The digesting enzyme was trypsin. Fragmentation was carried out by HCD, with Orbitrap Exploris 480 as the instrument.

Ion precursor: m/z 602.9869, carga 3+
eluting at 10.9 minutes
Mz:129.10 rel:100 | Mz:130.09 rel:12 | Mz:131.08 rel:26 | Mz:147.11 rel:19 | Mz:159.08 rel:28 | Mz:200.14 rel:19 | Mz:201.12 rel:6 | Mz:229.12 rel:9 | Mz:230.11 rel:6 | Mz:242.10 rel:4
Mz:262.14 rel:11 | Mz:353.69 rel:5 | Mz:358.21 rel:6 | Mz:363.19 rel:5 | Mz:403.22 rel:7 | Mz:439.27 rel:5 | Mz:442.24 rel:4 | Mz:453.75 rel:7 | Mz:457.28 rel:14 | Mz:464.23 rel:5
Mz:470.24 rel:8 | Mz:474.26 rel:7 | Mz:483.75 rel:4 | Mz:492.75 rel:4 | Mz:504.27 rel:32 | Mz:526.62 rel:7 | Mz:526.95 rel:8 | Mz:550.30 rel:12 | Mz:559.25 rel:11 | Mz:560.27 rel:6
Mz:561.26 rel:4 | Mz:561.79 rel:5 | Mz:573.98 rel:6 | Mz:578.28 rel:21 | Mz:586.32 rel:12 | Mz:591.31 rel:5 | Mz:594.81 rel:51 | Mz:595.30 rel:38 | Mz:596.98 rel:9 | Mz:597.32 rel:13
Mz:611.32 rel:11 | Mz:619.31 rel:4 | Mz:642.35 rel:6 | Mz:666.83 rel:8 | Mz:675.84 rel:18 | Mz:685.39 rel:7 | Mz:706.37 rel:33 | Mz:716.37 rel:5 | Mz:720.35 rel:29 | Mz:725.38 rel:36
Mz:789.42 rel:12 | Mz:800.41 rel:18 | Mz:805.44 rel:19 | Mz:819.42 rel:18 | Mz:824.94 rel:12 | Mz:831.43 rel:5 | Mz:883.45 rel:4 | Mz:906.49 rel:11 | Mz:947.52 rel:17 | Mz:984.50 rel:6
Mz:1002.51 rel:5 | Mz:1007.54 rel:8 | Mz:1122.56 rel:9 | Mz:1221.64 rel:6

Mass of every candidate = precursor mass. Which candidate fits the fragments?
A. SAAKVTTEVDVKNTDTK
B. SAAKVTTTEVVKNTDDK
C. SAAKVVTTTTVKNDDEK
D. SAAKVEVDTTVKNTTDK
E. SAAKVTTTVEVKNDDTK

D; SAAKVEVDTTVKNTTDK.

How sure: 99%
Identified fragments: 129.10 (y1-H2O), 725.38 (y13++), 706.37 (y6), 504.27 (y9++), 159.08 (b2), 131.08 (a2), 578.28 (y5), 147.11 (y1), 805.44 (y7), 200.14 (int AK), 800.41 (b8), 675.84 (y12++), 457.28 (b5), 597.32 (precursor-NH3+++), 824.94 (y15++), 130.09 (y1-NH3), 789.42 (y14++), 586.32 (b6), 550.30 (y15+++), 906.49 (y8), 262.14 (y2), 611.32 (y11++), 1122.56 (y10), 229.12 (int VE), 596.98 (precursor-H2O+++), 526.95 (y14+++ M+1), 1007.54 (y9), 666.83 (y12-H2O++), 453.75 (y8++), 685.39 (b7), 526.62 (y14+++), 403.22 (y7++), 560.27 (y5-H2O), 201.12 (int TV), 230.11 (b3), 573.98 (y16+++), 358.21 (b4), 1221.64 (y11), 984.50 (b10-H2O), 464.23 (y4), 716.37 (y13-H2O++), 561.79 (y10++), 1002.51 (b10), 363.19 (y3), 353.69 (y6++), 439.27 (b5-H2O), 492.75 (b10-H2O++), 883.45 (b9-H2O)
Probably mixed in: QMKVTDETVR (2+, m/z 603.81): 619.31 (y5), 720.35 (y6), 819.42 (y7), 947.52 (y8)